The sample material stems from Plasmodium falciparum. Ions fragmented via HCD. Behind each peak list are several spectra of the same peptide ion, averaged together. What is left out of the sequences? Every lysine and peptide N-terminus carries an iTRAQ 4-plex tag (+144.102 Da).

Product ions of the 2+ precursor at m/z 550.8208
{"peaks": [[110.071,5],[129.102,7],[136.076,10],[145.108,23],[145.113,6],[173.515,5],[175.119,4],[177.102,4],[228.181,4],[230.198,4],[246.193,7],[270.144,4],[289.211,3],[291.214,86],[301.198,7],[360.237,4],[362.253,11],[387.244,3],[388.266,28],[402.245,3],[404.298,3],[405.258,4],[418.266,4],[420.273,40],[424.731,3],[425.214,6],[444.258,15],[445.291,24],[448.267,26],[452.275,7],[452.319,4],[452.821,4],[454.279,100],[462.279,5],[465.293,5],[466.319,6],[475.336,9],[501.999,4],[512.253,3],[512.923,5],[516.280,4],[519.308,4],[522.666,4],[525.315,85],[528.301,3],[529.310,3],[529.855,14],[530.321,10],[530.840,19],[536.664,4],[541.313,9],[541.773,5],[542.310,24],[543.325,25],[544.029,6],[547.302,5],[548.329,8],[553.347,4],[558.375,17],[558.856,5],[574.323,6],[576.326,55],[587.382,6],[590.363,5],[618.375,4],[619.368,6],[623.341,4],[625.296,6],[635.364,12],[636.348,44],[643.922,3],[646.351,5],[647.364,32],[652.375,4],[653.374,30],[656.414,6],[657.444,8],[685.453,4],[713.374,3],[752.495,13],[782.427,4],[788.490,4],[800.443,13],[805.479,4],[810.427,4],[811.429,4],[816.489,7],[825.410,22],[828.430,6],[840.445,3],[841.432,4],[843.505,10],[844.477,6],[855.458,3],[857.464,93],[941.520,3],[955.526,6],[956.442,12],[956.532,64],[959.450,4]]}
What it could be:
1) VGFQAYK	secure
Backbone bonds with an ion: 6 of 6
Order not fixed by the main ion series: none
Identified fragments: 454.279: y2, 857.464: y6, 291.214: y1, 525.315: y3, 576.326: b4, 636.348: y4-NH3, 420.273: a3, 647.364: b5, 653.374: y4, 448.267: b3, 542.310: prec-NH3^2, 145.108: cleaved tag, 800.443: y5, 635.364: y4-H2O, 136.076: imm. Y, 548.329: a4, 301.198: b2, 619.368: a5, 782.427: a6, 811.429: b6+i, 810.427: b6, 840.445: y6-NH3